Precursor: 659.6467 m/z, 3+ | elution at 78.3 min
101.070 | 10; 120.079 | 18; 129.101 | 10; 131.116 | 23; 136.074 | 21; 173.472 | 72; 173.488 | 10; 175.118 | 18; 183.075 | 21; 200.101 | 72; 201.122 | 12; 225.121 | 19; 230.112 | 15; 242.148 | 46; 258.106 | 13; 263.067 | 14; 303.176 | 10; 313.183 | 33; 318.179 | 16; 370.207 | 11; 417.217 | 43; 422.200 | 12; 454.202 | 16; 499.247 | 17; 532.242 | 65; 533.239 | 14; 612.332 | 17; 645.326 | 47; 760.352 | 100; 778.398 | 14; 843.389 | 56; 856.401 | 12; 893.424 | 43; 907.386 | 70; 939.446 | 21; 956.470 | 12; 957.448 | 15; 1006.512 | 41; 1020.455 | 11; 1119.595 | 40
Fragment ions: 175.12 is y1+ +R; 303.18 is y2+ +Q; 417.22 is y3+ +N; 532.24 is y4+ +D; 645.33 is y5+ +L; 760.35 is y6+ +D; 907.39 is y7+ +M(+15.99); 454.20 is y7++; 242.15 is b2+ +LQ; 370.21 is b3+ +Q; 499.25 is b4+ +E; 612.33 is b5+ +L; 856.40 is b7+ +ED; 957.45 is b8+ +T; 843.39 is y7-CH4SO+; 422.20 is y7-CH4SO++; 956.47 is y8-CH4SO+; 225.12 is b2-NH3+; 230.11 is QE-CO internal; 258.11 is QE internal; 263.07 is M(+15.99)D internal; 101.07 is imm. Q
Leading candidate: LQQELEDTLM(+15.99)DLDNQR
Confidence: 99%
Formula: C80H133N23O33S
Monoisotopic mass: 1975.9157 Da
Precursor mass error: +1.3 ppm
Bond coverage: 13 of 15
Source protein: Myosin-11-like isoform X1 (ROHU_015601, A0A498NNZ3)

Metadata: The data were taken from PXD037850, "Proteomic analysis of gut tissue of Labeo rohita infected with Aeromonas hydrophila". Material from Labeo rohita was analysed. Sample details: material: intestine tissue; treatment: vehicle (PBS injection); time: 48 hours post infection. Cleavage enzyme: trypsin. The instrument in this experiment was Orbitrap Fusion; ions were fragmented by HCD.